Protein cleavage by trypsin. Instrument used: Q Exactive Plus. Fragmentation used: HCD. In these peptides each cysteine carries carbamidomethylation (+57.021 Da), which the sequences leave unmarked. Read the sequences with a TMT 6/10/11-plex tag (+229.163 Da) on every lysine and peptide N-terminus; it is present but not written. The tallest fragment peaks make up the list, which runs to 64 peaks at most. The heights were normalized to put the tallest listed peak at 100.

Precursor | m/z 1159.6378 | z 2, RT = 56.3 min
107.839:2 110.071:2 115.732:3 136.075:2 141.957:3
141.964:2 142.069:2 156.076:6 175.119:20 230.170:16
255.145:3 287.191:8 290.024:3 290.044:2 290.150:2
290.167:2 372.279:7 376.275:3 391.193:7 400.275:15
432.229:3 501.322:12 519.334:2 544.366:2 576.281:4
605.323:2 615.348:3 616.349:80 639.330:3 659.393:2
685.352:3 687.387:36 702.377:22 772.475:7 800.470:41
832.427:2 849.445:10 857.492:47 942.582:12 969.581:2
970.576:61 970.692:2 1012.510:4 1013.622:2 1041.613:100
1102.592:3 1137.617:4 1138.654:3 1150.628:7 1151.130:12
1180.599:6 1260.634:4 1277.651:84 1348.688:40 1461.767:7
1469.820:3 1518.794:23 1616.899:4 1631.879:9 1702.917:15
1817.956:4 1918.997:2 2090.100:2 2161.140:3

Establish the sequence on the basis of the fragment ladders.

From precursor m/z 1159.6378 and charge 2+, the neutral mass comes to 2317.261 Da.

y ions: C-terminus first, starting mass water plus a proton (19.018):
y1 175.119: +156.101 = R
y3 391.193: +216.074 = a gap that could be D + T, or E + S
y5 605.323: +214.130 = a gap that could be L/I + T
y6 702.377: +97.054 = P
y7 849.445: +147.068 = F
y8 1012.510: +163.065 = Y
y10 1180.599: +168.089 = a gap that could be A + P
y11 1277.651: +97.052 = P
y12 1348.688: +71.037 = A
y13 1461.767: +113.079 = L/I
y14 1518.794: +57.027 = G
y15 1631.879: +113.085 = L/I
y16 1702.917: +71.038 = A
y17 1817.956: +115.039 = D
y18 1918.997: +101.041 = T
End of the y ladder to MH+: 399.27 = a gap that could be A + V, or G + L/I, after taking off the terminal +229.16

b ladder (N-terminus first), start = proton (1.007):
b1 287.191: +286.184 = G with the terminal +229.16
b2 400.275: +113.084 = L/I
b3 501.322: +101.047 = T
b4 616.349: +115.027 = D
b5 687.387: +71.038 = A
b6 800.470: +113.083 = L/I
b7 857.492: +57.022 = G
b8 970.576: +113.084 = L/I
b9 1041.613: +71.037 = A
b ion 1469.820: +428.207 = a gap of unknown composition
b ion 1616.899: +147.079 = F

That gives GLTDALGLAP<gap 168.089>YFP<gap 214.130><gap 216.074>R; these steps do not settle the rest. Read L as L or I.

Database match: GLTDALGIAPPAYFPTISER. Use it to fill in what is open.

- PA: calculated 168.090, observed 168.089
- TI: calculated 214.132, observed 214.130
- SE: calculated 216.075, observed 216.074
The whole peptide comes to 2317.252 Da, against 2317.261 measured.

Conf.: secure
Fragment assignments:
mz,ion
175.119,y1
391.193,y3
605.323,y5
702.377,y6
849.445,y7
1012.510,y8
1180.599,y10
1277.651,y11
639.330,y11++
1348.688,y12
1461.767,y13
1518.794,y14
1631.879,y15
1702.917,y16
1817.956,y17
1918.997,y18
287.191,b1
400.275,b2
501.322,b3
616.349,b4
687.387,b5
800.470,b6
857.492,b7
970.576,b8
1041.613,b9
1469.820,b13
1616.899,b14
685.352,y6-NH3
832.427,y7-NH3
1260.634,y11-NH3
372.279,a2
659.393,a5
772.475,a6
942.582,a8
1013.622,a9
1150.628,parent-H2O++
576.281,internal PPAYF
136.075,imm Y
230.170,tag ion
1151.130,parent-H2O++ M+1